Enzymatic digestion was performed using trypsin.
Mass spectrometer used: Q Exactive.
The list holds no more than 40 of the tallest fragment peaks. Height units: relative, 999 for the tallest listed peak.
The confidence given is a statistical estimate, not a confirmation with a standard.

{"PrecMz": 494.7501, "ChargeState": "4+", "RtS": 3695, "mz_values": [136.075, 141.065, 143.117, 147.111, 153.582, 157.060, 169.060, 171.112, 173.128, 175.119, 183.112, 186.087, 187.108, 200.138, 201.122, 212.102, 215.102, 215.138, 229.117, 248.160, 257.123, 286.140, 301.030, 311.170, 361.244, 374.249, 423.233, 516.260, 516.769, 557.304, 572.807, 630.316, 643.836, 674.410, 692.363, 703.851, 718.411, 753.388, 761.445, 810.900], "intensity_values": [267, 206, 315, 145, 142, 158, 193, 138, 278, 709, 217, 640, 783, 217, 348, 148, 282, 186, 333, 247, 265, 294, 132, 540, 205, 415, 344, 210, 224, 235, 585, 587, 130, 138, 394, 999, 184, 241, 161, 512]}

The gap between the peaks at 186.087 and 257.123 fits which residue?
Gap of 71.036 observed, consistent with residue mass 71.037 for alanine (A).

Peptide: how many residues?
18 residues long.

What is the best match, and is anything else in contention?
  ANAVDVFDLADRAEDAKR	confident

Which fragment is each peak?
{"internal AV-CO": 143.117, "b2-NH3": 169.060, "internal AV": 171.112, "y1": 175.119, "b2": 186.087, "internal VD-CO": 187.108, "internal AK": 200.138, "internal DL-CO": 201.122, "internal VD": 215.102, "internal DL": 229.117, "b3": 257.123, "internal AVD": 286.140, "y3": 374.249, "y7(2+)": 423.233, "y9(2+)": 516.260, "y10(2+)": 572.807, "y11(2+)": 630.316, "y12(2+)": 703.851, "y13(2+)": 753.388, "y14(2+)": 810.900}

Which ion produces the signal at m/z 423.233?
Peak m/z 423.233 -> y7(2+): the last 7 residues (RAEDAKR), charge 2+.

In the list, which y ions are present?
y1, y3, y7, y9, y10, y11, y12, y13 and y14.

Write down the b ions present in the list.
b2 and b3.

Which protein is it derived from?
Radical SAM core domain-containing protein (NITMOv2_1729, A0A0K2GBA0), residues 112 to 129.